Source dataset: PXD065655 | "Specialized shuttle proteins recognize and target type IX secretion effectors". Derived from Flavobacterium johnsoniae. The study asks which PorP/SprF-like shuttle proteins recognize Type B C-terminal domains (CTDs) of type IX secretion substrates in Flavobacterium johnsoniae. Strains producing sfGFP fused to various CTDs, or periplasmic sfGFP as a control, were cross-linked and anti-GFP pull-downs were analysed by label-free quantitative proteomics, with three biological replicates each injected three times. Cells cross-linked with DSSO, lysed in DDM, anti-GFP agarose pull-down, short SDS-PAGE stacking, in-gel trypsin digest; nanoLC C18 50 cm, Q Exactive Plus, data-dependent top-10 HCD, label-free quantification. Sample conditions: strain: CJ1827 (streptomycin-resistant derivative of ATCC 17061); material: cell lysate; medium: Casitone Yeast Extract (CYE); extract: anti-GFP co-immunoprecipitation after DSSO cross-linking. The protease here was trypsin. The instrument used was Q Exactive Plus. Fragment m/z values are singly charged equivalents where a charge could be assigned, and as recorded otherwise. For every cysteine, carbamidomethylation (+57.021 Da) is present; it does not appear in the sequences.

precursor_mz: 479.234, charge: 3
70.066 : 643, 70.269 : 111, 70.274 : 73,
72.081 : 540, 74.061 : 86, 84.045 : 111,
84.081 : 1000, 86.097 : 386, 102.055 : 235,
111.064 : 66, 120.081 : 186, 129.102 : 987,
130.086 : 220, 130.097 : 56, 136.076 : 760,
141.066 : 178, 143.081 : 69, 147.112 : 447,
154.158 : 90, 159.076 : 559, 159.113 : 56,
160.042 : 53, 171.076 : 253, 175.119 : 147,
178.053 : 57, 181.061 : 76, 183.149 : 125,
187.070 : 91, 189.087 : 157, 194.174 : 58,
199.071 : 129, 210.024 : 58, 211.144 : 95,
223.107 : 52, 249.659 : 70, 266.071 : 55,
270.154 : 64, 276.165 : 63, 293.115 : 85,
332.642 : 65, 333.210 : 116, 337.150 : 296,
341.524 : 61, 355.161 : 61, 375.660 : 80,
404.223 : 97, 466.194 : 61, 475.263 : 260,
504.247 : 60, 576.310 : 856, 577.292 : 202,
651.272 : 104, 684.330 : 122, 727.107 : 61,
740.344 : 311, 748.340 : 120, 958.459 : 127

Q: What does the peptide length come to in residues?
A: The peptide has 13 residues.

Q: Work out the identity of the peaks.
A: 147.112 (y1); 74.061 (y1 2+); 504.247 (y5); 651.272 (y6); 748.340 (y7); 958.459 (y9); 187.070 (b2); 129.102 (y1-H2O); 130.086 (y1-NH3); 684.330 (y7-CH4SO); 159.076 (a2); 70.066 (imm. P); 84.045 (imm. Q-NH3); 84.081 (imm. K-NH3); 86.097 (imm. L/I); 136.076 (imm. Y)

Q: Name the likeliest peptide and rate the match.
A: {"DAYKPLPM(+15.99)GDGQK": 0.99}

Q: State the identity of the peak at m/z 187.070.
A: m/z 187.070 = b2; the first 2 residues (DA), charge 1+.

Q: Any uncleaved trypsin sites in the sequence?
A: None were missed.

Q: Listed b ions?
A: b2.